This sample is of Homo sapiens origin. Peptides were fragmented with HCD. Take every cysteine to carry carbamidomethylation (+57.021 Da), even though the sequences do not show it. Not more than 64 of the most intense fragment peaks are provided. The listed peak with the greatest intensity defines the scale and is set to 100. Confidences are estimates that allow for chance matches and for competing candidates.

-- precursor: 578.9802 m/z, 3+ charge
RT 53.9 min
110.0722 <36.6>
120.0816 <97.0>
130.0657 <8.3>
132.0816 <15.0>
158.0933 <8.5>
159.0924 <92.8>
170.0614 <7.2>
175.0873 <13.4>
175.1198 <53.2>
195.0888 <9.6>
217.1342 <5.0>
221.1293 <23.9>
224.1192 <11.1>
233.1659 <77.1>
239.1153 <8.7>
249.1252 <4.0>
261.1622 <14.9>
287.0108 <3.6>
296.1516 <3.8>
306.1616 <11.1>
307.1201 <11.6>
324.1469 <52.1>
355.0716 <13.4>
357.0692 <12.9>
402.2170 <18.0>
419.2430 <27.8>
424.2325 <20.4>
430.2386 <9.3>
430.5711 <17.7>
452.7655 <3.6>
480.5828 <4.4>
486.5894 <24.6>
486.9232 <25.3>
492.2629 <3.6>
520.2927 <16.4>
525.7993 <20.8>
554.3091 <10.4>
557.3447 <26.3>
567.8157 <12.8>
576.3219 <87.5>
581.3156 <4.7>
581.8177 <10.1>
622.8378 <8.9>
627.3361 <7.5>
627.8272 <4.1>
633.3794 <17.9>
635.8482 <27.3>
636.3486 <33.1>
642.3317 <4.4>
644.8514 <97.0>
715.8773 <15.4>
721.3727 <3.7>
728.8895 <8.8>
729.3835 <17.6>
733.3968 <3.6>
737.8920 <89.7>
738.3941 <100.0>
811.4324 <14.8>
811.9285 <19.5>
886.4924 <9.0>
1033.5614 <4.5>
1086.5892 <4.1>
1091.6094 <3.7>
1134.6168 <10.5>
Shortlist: {"LFWHTFNRLTPFR": "secure"}
Precursor mass error: +1.9 ppm | Measured neutral mass: 1733.919 Da | Stretches of unproven order: F6-R8, P11-F12
Interpreted peaks: 110.0722 imm H, 120.0816 imm F, 158.0933 y1-NH3, 159.0924 imm W, 175.1198 y1, 221.1293 internal TF-CO, 233.1659 a2, 239.1153 internal HT, 249.1252 internal TF, 261.1622 b2, 296.1516 internal WH-CO, 324.1469 internal WH, 402.2170 y3-NH3, 419.2430 y3, 430.2386 y10+++, 492.2629 y11+++, 520.2927 y4, 525.7993 y8++, 567.8157 y9-NH3++, 576.3219 y9++, 633.3794 y5, 635.8482 y10-H2O++, 636.3486 y10-NH3++, 644.8514 y10++, 728.8895 y11-H2O++, 729.3835 y11-NH3++, 737.8920 y11++, 738.3941 y11++ iso1, 811.4324 y12++, 811.9285 y12++ iso1, 886.4924 y7-NH3, 1033.5614 y8-NH3, 1134.6168 y9-NH3